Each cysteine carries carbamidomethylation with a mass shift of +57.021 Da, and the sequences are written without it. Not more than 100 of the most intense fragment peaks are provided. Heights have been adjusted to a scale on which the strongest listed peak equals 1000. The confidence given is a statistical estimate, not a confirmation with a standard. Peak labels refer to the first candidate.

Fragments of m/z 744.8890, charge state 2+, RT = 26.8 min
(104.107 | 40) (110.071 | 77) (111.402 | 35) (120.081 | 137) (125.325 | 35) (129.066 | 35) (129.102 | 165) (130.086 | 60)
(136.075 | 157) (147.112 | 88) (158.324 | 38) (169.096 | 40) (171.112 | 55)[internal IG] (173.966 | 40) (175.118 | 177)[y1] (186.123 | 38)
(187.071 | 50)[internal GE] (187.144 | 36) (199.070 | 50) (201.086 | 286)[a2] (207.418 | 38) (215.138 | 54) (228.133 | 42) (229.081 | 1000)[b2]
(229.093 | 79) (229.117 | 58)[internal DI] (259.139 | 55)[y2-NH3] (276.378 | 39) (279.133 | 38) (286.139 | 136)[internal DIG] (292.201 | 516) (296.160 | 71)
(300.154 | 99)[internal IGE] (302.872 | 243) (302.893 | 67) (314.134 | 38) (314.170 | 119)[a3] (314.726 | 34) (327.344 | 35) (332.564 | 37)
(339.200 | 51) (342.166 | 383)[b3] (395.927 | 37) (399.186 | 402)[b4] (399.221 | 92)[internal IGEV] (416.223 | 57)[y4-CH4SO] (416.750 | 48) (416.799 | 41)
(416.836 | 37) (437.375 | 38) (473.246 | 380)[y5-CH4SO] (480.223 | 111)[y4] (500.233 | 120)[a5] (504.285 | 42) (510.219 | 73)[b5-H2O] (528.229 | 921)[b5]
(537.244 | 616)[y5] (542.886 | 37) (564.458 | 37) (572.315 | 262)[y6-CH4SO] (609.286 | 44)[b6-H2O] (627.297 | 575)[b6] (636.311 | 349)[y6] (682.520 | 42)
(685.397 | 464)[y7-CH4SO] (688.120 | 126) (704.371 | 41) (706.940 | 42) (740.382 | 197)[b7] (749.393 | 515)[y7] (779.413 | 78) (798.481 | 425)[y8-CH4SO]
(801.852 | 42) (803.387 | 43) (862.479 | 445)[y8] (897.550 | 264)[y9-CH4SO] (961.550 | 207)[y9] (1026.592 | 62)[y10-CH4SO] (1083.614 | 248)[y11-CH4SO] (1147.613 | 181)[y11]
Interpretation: (+26)-SDIGEVILVGGM(ox)TR - 90%
Mods: an acetaldehyde adduct on the N-terminus and oxidation on M12
Monoisotopic mass: 1487.7654 Da
Mass error: -1.3 ppm
Cleavages seen: 10 of 13
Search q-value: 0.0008
Source protein: Stress-70 protein, mitochondrial (Hspa9, P38647)
Protein positions: 378-391
Observed mass: 1487.763 Da
Order not fixed by the main ion series: S1-D2, G11-T13

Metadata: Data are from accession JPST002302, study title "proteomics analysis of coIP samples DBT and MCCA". The sample was prepared from Mus musculus. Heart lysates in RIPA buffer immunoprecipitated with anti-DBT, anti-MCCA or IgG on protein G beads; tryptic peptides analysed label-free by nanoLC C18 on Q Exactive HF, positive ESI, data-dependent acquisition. Conditions of this sample: genotype: wild type; treatment: anti-MCCA antibody pull-down. The enzyme used for digestion was trypsin. Spectra were acquired by HCD fragmentation.